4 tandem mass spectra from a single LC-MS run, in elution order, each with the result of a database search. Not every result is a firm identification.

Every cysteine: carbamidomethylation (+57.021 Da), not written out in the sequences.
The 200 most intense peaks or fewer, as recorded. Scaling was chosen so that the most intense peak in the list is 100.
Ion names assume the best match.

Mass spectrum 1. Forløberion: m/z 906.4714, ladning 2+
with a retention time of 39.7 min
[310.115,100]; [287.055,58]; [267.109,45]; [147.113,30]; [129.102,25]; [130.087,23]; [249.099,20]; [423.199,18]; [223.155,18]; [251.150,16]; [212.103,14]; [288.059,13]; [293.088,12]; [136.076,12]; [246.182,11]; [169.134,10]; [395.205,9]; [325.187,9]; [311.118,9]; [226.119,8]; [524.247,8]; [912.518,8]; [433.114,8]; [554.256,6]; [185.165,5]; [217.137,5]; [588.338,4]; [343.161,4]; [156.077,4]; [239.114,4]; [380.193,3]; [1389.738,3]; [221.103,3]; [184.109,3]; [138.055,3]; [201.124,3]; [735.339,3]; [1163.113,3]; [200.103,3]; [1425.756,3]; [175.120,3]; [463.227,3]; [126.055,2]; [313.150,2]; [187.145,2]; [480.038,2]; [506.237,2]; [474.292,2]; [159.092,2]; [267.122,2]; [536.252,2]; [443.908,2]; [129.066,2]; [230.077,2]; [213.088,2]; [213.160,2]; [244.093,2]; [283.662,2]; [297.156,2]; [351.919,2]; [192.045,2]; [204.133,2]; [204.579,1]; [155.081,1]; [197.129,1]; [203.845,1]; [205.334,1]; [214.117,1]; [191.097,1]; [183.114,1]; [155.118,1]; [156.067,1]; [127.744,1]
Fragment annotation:
147.113	y(1) +K
246.182	y(2) +V
474.292	y(4) +DL
588.338	y(5) +N
912.518	y(8) +PNI
1389.738	y(12)
310.115	b(2) +[Carbamyl]-EH
423.199	b(3) +I
524.247	b(4) +T
129.102	y(1)-H2O
130.087	y(1)-NH3
506.237	b(4)-H2O
735.339	b(6)-H2O
395.205	a(3)
325.187	int(PNI)
343.161	int(IND)
554.256	int(PNIND)
311.118	b(2) 13C
Ranking:
1) [Carbamyl]-EHITQTFPNINDLVK, 85%

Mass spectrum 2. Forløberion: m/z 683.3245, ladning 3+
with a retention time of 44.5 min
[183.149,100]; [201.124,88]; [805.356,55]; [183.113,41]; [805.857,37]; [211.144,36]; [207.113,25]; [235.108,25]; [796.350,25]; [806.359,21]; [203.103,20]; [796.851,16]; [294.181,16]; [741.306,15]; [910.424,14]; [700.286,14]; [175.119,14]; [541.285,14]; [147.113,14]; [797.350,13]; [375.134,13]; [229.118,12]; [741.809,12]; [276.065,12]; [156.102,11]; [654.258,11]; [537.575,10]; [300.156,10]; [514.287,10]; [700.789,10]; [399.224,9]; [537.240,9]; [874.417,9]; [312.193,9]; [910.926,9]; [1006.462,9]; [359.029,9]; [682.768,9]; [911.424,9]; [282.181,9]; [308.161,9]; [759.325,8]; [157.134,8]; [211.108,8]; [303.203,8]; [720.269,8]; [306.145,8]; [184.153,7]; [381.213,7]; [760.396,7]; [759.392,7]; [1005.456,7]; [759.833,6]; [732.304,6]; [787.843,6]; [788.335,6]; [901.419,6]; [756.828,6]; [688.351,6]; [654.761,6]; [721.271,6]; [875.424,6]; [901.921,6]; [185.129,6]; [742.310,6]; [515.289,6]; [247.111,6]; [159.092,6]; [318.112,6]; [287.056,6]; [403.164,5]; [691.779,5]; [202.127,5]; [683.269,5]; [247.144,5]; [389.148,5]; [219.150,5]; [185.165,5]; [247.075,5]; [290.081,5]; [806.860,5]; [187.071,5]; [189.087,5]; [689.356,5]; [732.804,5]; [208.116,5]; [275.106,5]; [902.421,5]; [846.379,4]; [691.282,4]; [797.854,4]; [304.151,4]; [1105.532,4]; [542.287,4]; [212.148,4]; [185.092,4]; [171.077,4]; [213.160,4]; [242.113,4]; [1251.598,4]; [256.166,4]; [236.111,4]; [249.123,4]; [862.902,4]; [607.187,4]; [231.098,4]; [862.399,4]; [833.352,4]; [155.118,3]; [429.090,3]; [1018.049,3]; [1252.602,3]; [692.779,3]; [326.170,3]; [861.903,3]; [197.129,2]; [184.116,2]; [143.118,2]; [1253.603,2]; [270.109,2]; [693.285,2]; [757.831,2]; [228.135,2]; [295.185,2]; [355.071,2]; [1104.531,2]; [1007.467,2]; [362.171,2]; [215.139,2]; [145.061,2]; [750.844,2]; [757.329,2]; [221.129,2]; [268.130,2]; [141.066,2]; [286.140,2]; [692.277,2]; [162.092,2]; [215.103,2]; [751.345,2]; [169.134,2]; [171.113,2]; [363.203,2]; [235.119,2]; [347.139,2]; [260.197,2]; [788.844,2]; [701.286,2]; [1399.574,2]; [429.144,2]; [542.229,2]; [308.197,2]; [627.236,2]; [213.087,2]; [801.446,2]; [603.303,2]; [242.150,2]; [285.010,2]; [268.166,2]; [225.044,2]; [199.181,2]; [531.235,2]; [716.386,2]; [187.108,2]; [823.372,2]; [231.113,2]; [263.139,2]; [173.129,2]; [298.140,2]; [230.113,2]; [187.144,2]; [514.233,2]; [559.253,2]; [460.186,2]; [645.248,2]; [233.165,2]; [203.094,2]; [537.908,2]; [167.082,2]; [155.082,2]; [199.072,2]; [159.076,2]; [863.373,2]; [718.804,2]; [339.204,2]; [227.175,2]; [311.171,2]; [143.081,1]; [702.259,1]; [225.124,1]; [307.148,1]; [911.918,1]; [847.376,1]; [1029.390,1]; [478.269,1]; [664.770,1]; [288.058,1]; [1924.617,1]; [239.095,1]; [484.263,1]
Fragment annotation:
147.113	y(1) +K
303.203	y(3) +GV
863.373	y(8)
664.770	y(13)++
1399.574	y(14) +A
700.286	y(14)++
756.828	y(15)++ +I
805.356	y(16)++ +P
861.903	y(17)++ +L
910.424	y(18)++ +P
229.118	b(2) +EV
326.170	b(3) +P
691.282	y(14)-H2O++
691.779	y(14)-NH3++
796.350	y(16)-H2O++
901.419	y(18)-H2O++
211.108	b(2)-H2O
308.161	b(3)-H2O
201.124	a(2)
242.150	int(IAG)
270.109	int(GPD)
282.181	int(PIA)
308.197	int(PLP)
339.204	int(PIAG)
202.127	a(2) 13C
692.277	y(14)-NH3++ 13C
692.779	y(14)-NH3++ 13C2
693.285	y(14)-NH3++ 13C3
700.789	y(14)++ 13C
701.286	y(14)++ 13C2
757.329	y(15)++ 13C
757.831	y(15)++ 13C2
796.851	y(16)-H2O++ 13C
797.350	y(16)-H2O++ 13C2
797.854	y(16)-H2O++ 13C3
805.857	y(16)++ 13C
806.359	y(16)++ 13C2
806.860	y(16)++ 13C3
862.399	y(17)++ 13C
862.902	y(17)++ 13C2
901.921	y(18)-H2O++ 13C
902.421	y(18)-H2O++ 13C2
910.926	y(18)++ 13C
911.424	y(18)++ 13C2
911.918	y(18)++ 13C3
Ranking:
1) EVPLPIAGIEAGMCGPDGVK + a calcium ion in place of two protons (+37.947 Da) (site open), 30%

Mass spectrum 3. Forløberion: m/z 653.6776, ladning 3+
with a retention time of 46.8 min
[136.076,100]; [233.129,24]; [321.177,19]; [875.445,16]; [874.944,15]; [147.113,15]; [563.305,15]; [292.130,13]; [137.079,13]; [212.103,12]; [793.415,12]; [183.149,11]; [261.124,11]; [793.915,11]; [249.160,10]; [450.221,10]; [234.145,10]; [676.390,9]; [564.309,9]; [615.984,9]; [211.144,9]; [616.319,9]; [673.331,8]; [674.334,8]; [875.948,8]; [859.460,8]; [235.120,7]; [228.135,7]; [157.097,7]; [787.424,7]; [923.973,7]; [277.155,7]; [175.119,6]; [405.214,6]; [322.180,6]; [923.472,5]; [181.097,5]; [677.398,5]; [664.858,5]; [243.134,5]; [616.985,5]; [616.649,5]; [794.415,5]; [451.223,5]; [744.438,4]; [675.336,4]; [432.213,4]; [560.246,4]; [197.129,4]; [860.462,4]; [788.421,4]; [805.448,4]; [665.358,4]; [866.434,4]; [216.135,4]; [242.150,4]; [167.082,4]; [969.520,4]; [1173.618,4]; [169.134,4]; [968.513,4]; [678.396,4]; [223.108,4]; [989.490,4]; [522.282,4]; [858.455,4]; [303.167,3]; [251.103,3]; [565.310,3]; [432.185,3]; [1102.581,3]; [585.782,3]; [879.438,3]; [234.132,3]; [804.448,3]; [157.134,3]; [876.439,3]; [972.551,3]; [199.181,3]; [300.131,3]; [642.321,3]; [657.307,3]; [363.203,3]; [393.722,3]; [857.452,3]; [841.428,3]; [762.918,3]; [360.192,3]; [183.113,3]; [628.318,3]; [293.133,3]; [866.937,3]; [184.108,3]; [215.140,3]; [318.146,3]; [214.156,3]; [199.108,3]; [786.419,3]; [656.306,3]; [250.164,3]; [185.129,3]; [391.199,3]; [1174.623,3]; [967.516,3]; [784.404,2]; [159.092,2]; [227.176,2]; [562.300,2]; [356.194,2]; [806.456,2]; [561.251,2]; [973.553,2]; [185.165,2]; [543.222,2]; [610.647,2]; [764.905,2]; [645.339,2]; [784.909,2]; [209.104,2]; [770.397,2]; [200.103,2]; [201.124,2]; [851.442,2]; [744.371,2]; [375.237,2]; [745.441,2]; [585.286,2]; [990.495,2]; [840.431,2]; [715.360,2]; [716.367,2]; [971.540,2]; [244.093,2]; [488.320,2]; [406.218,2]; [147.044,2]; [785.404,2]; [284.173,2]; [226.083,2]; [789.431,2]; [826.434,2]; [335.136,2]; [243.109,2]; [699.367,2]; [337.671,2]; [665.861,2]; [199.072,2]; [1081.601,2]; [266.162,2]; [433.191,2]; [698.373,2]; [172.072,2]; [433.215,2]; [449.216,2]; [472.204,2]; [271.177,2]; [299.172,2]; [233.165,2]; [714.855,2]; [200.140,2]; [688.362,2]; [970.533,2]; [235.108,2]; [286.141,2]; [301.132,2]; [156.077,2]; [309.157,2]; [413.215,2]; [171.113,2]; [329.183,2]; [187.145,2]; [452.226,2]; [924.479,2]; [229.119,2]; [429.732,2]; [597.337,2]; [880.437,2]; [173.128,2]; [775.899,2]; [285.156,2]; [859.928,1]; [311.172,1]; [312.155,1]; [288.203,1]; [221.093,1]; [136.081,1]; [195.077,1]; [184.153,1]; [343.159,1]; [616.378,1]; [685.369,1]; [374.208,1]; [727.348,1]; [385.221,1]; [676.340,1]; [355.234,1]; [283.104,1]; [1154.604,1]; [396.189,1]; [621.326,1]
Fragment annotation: no ion series assigned
Ranking: none found

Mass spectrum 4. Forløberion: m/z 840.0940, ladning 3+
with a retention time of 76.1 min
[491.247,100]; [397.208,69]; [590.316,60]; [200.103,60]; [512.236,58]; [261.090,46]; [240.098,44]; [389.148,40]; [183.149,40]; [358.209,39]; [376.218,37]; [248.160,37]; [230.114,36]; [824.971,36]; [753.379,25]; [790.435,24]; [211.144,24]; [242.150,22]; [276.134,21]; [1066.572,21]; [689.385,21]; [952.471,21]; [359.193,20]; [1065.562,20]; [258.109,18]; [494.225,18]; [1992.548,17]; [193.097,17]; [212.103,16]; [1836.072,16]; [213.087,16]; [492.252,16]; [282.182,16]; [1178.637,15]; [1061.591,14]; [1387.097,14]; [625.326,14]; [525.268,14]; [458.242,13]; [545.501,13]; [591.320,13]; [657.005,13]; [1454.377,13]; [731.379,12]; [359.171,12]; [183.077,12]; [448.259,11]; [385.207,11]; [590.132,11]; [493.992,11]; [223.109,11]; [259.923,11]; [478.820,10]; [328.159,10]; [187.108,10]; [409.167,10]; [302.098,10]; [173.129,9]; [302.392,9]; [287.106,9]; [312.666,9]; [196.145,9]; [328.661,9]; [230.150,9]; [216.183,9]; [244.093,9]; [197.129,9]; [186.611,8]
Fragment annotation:
248.160	y(2) +TK
376.218	y(3) +Q
491.247	y(4) +D
590.316	y(5) +V
689.385	y(6) +V
790.435	y(7) +T
1065.562	y(9) +FQ
1178.637	y(10) +L
211.144	b(2) +PL
282.182	b(3) +A
397.208	b(4) +D
512.236	b(5) +D
625.326	b(6) +L
753.379	b(7) +Q
952.471	b(9) +AQ
230.150	y(2)-H2O
358.209	y(3)-H2O
359.193	y(3)-NH3
494.225	b(5)-H2O
183.149	a(2)
200.103	int(QA)
212.103	int(QT-H2O)
230.114	int(QT)
240.098	int(EQ-H2O)
242.150	int(LQ)
244.093	int(DQ)
258.109	int(EQ)
261.090	int(ME)
276.134	int(FQ)
302.098	int(ADD)
328.159	int(QAQ)
389.148	int(QME)
492.252	y(4) 13C
591.320	y(5) 13C
1066.572	y(9) 13C
Ranking:
1) PLADDLQAQMEQLFQTVVDQTK, 99%

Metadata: The proteins were cleaved with trypsin. Setup: Q Exactive, HCD.